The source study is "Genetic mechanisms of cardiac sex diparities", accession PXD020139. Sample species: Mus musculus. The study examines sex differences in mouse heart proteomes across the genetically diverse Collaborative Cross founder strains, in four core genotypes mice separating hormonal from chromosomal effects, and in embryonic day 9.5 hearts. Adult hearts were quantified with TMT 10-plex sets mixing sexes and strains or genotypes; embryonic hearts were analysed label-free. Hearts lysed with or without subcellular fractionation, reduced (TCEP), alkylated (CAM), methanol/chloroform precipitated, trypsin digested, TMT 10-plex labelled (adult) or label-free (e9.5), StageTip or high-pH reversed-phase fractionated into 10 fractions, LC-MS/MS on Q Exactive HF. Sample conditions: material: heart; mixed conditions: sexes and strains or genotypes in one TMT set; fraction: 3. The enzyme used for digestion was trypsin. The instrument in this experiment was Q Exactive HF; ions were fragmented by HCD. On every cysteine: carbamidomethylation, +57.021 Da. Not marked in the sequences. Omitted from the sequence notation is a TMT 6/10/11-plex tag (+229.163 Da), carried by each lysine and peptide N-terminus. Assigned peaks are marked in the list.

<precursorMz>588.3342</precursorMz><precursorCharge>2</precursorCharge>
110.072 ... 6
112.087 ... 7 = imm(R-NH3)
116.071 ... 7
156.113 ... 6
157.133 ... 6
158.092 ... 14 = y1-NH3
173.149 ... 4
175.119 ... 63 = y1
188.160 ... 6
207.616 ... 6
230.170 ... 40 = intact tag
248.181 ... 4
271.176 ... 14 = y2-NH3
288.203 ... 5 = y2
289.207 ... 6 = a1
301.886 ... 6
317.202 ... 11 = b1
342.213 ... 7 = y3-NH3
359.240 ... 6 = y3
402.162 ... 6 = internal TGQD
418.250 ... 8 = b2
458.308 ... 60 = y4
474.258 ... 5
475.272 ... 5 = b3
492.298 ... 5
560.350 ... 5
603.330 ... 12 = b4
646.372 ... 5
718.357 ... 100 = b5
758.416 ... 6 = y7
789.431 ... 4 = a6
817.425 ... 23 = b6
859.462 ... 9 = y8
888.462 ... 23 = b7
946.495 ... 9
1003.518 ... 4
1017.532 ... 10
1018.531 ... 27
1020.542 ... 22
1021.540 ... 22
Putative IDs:
* STGQDVALR (0.99)
Bond coverage: 8 of 8 | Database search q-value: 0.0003 | Protein match: Titin (Ttn, A2ASS6)